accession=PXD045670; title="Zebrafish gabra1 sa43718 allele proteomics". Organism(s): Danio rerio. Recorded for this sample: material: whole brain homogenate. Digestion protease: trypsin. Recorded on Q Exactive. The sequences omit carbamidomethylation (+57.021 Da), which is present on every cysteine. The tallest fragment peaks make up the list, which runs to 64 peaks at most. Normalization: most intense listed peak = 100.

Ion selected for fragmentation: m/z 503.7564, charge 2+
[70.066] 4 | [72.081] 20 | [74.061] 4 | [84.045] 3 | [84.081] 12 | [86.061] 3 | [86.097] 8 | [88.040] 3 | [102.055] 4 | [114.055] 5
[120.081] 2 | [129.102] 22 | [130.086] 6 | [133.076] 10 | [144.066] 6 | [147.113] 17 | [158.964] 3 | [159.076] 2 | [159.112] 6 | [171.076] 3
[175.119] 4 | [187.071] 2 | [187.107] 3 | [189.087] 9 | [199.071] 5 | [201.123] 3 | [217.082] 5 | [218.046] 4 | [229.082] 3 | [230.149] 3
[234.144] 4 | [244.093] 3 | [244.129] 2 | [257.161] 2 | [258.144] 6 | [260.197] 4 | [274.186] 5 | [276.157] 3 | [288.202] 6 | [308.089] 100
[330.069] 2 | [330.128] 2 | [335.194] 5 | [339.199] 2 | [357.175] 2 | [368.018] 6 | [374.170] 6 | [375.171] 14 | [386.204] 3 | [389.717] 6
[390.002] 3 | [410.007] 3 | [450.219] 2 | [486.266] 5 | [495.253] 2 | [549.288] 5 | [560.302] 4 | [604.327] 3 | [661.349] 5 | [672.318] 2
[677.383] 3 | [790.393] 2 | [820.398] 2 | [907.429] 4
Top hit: [+42.0106]-ADTKVDTSK
How sure: 99%
Mods: acetylation on the N-terminus
Calculated monoisotopic mass: 1005.4979 Da
Precursor mass error: +0.4 ppm
Bonds covered: 8 of 8
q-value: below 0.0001
Organism: Danio rerio
Residues whose order the peaks leave open: none
Fragment ions: 147.113 y1 +K | 234.144 y2 +S | 335.194 y3 +T | 450.219 y4 +D | 549.288 y5 +V | 677.383 y6 +K | 339.199 y6++ | 389.717 y7++ +T | 114.055 b1 +[+42.0106]-A | 229.082 b2 +D | 330.128 b3 +T | 672.318 b6 +KVD | 129.102 y1-H2O | 130.086 y1-NH3 | 86.061 a1 | 72.081 imm. V | 74.061 imm. T | 84.081 imm. K-NH3 | 88.040 imm. D